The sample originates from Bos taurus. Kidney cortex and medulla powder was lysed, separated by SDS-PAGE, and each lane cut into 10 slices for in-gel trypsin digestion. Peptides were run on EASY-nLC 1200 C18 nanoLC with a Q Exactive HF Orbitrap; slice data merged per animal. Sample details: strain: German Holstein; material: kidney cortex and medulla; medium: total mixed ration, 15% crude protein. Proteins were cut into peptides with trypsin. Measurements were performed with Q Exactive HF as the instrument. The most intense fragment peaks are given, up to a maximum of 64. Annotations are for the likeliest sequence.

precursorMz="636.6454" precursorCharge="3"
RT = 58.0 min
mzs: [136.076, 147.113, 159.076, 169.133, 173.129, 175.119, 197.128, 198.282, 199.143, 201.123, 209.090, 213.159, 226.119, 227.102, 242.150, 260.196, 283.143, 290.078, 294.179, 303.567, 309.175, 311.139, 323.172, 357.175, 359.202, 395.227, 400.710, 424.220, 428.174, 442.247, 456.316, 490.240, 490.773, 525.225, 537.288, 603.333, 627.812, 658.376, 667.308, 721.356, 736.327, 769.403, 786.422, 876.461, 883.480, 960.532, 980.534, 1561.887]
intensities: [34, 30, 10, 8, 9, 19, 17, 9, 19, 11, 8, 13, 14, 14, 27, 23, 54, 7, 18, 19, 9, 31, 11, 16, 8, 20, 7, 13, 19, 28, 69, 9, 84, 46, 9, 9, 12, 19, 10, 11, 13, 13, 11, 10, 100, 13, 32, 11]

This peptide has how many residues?
A total of 16 residues.

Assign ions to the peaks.
y1 (147.113) | y2 (260.196) | y4 (456.316) | y6 (658.376) | y8 (883.480) | y8^2+ (442.247) | y9 (980.534) | y9^2+ (490.773) | b2 (311.139) | b3 (424.220) | b5 (667.308) | y7-NH3 (769.403) | a2 (283.143) | internal PV-CO (169.133) | internal PV (197.128) | internal VL (213.159) | internal PQ (226.119) | internal LQ (242.150) | internal DC(pam) (290.078) | internal PPQ (323.172) | internal LQD (357.175) | internal PQSD (428.174) | internal PPQSD (525.225) | Imm-Y (136.076)

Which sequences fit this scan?
FYLQDC(pam)SPPQSDPVLK (prob. 99%)

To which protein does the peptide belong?
Glyoxalase domain-containing protein 4 (GLOD4, A0AAF6DM94), residues 125 to 140.

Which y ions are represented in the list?
y1, y2, y4, y6, y8 and y9.

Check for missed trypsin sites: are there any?
None.

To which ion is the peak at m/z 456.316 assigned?
m/z 456.316: y4, the last 4 residues (PVLK), charge 1+.